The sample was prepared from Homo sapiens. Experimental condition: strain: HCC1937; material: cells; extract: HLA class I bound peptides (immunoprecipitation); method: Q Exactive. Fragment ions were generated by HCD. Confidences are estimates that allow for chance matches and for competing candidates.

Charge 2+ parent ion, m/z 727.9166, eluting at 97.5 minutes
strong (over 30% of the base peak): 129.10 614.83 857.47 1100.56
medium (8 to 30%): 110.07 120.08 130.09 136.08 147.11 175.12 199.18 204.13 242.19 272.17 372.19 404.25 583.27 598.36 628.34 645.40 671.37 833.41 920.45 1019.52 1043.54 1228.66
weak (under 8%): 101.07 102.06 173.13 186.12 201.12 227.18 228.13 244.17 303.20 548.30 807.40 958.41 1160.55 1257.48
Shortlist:
1. LLKGGEPDLQTVGK (prob. 0.99)
Explained intensity: 74%
Cleavages seen: 10 of 13
From protein: Nucleolar GTP-binding protein 2 (GNL2, Q13823)
Neutral mass: 1453.819 Da
Explained peaks: {"imm(Q)": 101.07, "imm(E)": 102.06, "y1-H2O": 129.10, "y1-NH3": 130.09, "y1": 147.11, "int. TV-CO": 173.13, "y2-H2O": 186.12, "a2": 199.18, "int. TV": 201.12, "y2": 204.13, "b2": 227.18, "int. LK": 242.19, "y3": 303.20, "int. KGGE": 372.19, "y4": 404.25, "b6": 598.36, "y12(2+)": 614.83, "y6": 645.40, "y13(2+)": 671.37, "y8": 857.47, "y10": 1043.54, "y11": 1100.56, "y12": 1228.66}